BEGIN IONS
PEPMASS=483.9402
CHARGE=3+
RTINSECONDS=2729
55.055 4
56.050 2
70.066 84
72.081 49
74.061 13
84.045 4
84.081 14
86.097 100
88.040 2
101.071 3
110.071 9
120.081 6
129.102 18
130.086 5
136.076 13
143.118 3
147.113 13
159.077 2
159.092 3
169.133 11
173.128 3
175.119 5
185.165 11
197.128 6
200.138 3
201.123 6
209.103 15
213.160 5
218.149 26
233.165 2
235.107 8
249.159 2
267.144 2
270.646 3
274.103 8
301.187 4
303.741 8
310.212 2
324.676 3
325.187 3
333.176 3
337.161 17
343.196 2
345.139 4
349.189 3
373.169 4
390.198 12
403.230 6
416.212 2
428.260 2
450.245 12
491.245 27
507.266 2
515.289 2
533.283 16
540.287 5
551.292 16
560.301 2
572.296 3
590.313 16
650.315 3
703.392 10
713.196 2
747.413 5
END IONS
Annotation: {"70.066": "P immonium", "72.081": "V immonium", "74.061": "y1++", "84.045": "Q-NH3 immonium", "84.081": "K-NH3 immonium", "86.097": "L/I immonium", "88.040": "D immonium", "101.071": "Q immonium", "110.071": "H immonium", "129.102": "y1-H2O", "130.086": "y1-NH3", "147.113": "y1", "159.077": "int(TG)", "169.133": "int(PV-CO)", "185.165": "int(VL-CO)", "197.128": "int(PV)", "200.138": "y2-H2O", "201.123": "y2-NH3", "209.103": "b2", "213.160": "int(VL)", "218.149": "y2", "267.144": "b5-H2O++", "274.103": "int(TGD)", "310.212": "int(PVL)", "324.676": "b6++", "333.176": "y3", "337.161": "b3", "343.196": "y7-H2O++", "345.139": "int(TGDA)", "373.169": "y4-NH3", "390.198": "y4", "450.245": "b4", "491.245": "y5", "533.283": "b5-H2O", "551.292": "b5", "590.313": "y6", "703.392": "y7", "747.413": "b7"}
Best candidate: AHQITPVLVTGDAK, probability 0.99
Chemical formula: C64H108N18O20
Calculated mass: 1448.7987 Da
Precursor error: +0.0 ppm
Matched intensity: 85%
Measured neutral mass: 1448.799 Da

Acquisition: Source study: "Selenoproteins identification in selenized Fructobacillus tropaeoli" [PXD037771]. The specimen is from Fructobacillus tropaeoli. Sample details: strain: CRL 2034; material: cell-free extract; medium: MRSf; time: 24 h growth; extract: size-exclusion chromatography selenium peak fraction, trypsin digest. Cleavage enzyme: trypsin. Spectra from Q Exactive HF, fragmentation method HCD.